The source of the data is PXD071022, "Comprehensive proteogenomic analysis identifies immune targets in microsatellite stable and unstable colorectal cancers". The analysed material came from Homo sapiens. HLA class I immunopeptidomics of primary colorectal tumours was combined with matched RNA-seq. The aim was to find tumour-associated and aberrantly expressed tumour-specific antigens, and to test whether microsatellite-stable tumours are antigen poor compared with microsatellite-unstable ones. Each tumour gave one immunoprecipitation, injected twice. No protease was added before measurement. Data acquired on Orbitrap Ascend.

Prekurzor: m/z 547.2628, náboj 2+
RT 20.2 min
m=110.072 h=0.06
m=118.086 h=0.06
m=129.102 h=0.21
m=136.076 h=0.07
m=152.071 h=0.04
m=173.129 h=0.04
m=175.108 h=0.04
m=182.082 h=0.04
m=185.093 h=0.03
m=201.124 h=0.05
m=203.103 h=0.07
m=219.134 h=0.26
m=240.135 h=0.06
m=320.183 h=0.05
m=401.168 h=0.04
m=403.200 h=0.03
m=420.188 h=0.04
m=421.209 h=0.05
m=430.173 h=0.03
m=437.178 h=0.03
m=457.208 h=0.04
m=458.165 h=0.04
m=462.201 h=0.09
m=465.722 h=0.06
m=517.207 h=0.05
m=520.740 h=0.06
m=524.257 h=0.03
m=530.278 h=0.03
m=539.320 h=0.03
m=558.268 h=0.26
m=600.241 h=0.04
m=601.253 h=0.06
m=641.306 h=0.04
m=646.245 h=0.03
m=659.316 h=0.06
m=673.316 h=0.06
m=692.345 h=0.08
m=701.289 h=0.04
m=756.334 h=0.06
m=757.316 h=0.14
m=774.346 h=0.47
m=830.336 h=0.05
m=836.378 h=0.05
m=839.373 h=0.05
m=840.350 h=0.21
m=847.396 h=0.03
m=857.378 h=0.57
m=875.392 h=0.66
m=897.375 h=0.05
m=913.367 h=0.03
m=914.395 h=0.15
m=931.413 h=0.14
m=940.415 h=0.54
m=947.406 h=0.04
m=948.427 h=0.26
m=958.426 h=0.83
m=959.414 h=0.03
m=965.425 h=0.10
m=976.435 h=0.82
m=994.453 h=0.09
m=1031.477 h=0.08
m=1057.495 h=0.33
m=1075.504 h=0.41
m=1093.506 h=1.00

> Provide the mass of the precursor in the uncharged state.
The m/z less the proton mass (1.00728), all multiplied by 2, is 1092.511 Da.

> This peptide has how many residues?
A total of 9 residues.

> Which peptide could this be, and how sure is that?
KEYHTDTTV
Confidence: very strong, 99%
Alternative assignments: none in contention

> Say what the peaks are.
110.072: imm. H; 118.086: y1; 136.076: imm. Y; 175.108: int. TT-CO; 185.093: int. TT-H2O; 201.124: y2-H2O; 203.103: int. TT; 219.134: y2; 240.135: b2-H2O; 320.183: y3; 403.200: b3-H2O; 421.209: b3; 430.173: int. EYH; 517.207: int. YHTD; 558.268: b4; 641.306: b5-H2O; 659.316: b5; 673.316: y6; 756.334: b6-H2O; 757.316: b6-NH3; 774.346: b6; 836.378: y7; 847.396: a7; 857.378: b7-H2O; 875.392: b7; 947.406: y8-H2O; 958.426: b8-H2O; 959.414: b8-NH3; 965.425: y8; 976.435: b8

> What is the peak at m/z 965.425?
You are looking at y8 at m/z 965.425, which corresponds to the last 8 residues (EYHTDTTV), charge 1+.

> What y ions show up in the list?
y1, y2, y3, y6, y7 and y8.

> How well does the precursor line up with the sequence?
The m/z calculates to 547.2617, so the error is +2.1 ppm.